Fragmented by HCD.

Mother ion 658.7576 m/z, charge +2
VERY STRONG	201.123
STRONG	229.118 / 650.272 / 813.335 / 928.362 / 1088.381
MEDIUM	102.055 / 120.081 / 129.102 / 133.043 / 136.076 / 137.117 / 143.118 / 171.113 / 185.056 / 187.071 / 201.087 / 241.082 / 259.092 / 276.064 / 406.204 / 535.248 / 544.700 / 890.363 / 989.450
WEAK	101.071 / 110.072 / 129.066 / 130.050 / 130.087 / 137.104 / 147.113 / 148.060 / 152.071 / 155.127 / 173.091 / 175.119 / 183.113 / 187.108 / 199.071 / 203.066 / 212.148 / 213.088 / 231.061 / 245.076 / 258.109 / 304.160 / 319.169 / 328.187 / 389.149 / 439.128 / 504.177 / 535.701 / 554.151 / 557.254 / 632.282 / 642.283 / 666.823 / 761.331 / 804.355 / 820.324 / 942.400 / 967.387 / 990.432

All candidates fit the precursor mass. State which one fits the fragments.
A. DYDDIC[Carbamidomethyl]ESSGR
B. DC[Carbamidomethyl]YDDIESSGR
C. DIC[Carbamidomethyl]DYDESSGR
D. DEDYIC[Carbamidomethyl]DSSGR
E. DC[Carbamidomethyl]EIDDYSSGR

Best fit: C
Looking at matched b and y ions, we get 4 for A, 7 for B, 12 for C, 4 for D and 4 for E.

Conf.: 0.99
Annotation:
102.06 immonium E
133.04 immonium C(cam)
136.08 immonium Y
175.12 y1
201.12 a2
229.12 b2
245.08 internal DE
276.06 internal C[Carbamidomethyl]D
319.17 y3
389.15 b3
406.20 y4
439.13 internal C[Carbamidomethyl]DY
504.18 b4
535.25 y5
535.70 y9-H2O++
544.70 y9++
554.15 internal C[Carbamidomethyl]DYD
650.27 y6
813.34 y7
928.36 y8
1088.38 y9